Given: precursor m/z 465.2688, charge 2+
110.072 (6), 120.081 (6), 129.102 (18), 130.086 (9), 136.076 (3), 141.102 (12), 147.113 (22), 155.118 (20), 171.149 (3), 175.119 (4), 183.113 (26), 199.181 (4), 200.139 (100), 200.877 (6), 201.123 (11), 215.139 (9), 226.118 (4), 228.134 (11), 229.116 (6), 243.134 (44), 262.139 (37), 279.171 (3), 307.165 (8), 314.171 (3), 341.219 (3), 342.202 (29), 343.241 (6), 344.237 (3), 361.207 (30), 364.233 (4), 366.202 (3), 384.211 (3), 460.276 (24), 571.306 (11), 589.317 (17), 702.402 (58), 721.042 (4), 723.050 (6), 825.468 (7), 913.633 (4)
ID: NILEVVDK
How sure: 99%
Calculated mass: 928.5229 Da
Explained intensity: 75%
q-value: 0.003
Protein: Apolipophorins (LOC408961, A0A7M7SQ18)
Residues: 1506-1513
Protein's organism: Apis mellifera
Stretches of unproven order: N1-I2
Peak annotations: 200.14 a2+; 702.40 y6+; 243.13 internal-LE; 262.14 y2+; 361.21 y3+; 342.20 internal-LEV; 460.28 y4+; 147.11 y1+; 129.10 y1-H2O+; 589.32 y5+; 571.31 y5-H2O+; 228.13 b2+; 201.12 internal-EV-CO; 215.14 internal-LE-CO; 130.09 y1-NH3+; 229.12 internal-EV; 314.17 internal-VVD; 341.22 b3+

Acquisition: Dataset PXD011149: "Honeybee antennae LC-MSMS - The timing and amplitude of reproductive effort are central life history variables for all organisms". Sample organism: Apis mellifera. Enzymatic digestion was performed using trypsin. Spectra from Q Exactive.